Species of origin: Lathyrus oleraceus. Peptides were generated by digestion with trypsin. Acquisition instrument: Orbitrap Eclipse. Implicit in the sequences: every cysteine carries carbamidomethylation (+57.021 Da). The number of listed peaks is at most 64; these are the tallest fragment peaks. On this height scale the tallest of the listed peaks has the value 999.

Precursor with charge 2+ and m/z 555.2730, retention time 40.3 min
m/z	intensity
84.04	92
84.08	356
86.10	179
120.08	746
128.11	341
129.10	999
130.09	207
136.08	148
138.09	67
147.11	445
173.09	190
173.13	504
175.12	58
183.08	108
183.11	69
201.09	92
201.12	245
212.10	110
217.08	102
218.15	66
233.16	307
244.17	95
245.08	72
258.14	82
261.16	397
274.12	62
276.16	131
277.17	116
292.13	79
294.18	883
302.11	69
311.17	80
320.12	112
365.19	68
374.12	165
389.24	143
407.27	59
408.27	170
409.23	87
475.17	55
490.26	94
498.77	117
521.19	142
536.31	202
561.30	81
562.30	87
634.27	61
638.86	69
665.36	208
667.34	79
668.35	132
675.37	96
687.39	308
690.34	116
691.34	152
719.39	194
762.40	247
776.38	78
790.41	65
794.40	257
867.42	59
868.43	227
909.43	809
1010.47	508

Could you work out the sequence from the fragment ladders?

The precursor's neutral mass is 1108.531 Da, given m/z 555.2730 and charge 2+.

y-ion ladder, read starting at the C-terminus, from H2O plus a proton (19.018):
y1 147.11: +128.09 = K
y2 276.16: +129.05 = E
y3 389.24: +113.08 = L/I
y4 536.31: +147.07 = F
y5 665.36: +129.05 = possibly E
y6 794.40: +129.04 = E
y7 909.43: +115.03 = D
y8 1010.47: +101.04 = T
Last y ion to whole peptide (MH+): 99.07 = V

Together the steps give VTDE<gap 129.05>FLEK, with each open stretch written as its mass. I and L are not distinguished.

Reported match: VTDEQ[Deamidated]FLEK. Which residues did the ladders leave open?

Q[Deamidated] accounts for the 129.05 gap (calc. 129.043).
Total: 1108.529 Da calculated, 1108.531 Da from the precursor.

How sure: 99%
Marked peaks: [(129.10, "y1-H2O"), (909.43, "y7"), (120.08, "imm(F)"), (1010.47, "y8"), (173.13, "a2"), (147.11, "y1"), (84.08, "imm(K-NH3)"), (794.40, "y6"), (201.12, "b2"), (665.36, "y5"), (130.09, "y1-NH3"), (536.31, "y4"), (86.10, "imm(L/I)"), (374.12, "internal DEQ[Deamidated]"), (389.24, "y3"), (521.19, "internal DEQ[Deamidated]F"), (276.16, "y2"), (84.04, "imm(E-H2O)"), (258.14, "y2-H2O"), (776.38, "y6-H2O"), (183.11, "b2-H2O")]